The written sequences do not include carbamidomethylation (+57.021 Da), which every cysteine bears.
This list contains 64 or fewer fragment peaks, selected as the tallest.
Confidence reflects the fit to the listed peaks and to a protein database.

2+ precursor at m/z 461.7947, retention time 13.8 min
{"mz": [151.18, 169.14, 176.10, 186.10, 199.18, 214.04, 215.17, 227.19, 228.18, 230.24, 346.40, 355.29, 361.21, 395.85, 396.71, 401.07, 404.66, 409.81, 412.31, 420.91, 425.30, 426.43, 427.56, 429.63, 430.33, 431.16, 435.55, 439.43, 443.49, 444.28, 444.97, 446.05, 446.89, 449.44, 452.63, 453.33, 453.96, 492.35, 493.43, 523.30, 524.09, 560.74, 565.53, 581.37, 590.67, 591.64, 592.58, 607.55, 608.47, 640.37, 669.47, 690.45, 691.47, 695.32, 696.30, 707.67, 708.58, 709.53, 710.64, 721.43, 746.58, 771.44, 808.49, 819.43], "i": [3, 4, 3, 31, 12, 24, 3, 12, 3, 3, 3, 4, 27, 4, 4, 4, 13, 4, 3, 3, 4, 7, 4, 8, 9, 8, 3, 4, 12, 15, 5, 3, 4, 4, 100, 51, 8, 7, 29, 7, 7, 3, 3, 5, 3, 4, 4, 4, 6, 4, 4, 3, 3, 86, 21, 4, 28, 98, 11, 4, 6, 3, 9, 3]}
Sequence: NVTDPIK(+4.03)K(+4.03)
ID confidence: confident
Modified residues: a SILAC label on K7 and a SILAC label on K8 | Monoisotopic mass: 921.5735 Da | Mass error: +1.5 ppm | Matched intensity: 43% | Backbone bonds with an ion: 6 of 7 | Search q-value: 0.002 | Organism: Saccharomyces cerevisiae | Observed mass: 921.575 Da
Fragment annotation:
452.63: parent-18(2+)
709.53: y6
186.10: a2
493.43: y4
214.04: b2
404.66: y7(2+)
710.64: y6 M+1
430.33: b4
808.49: y7
608.47: y5
640.37: b6
151.18: y1
412.31: b4-18

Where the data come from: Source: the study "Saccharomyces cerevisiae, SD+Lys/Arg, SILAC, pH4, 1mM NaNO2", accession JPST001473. The sample under study is from Saccharomyces cerevisiae. Conditions of this sample: material: whole cells; medium: SD medium pH 4.0 with arginine and lysine; time: 1 h; extract: SDS-PAGE gel slice, trypsin digest; silac mix: light untreated control and heavy 1 mM NaNO2. Digestion: trypsin. Fragmentation was carried out by CID, with LTQ Orbitrap as the instrument. Fragment masses are of low resolution, good to about 0.5 m/z.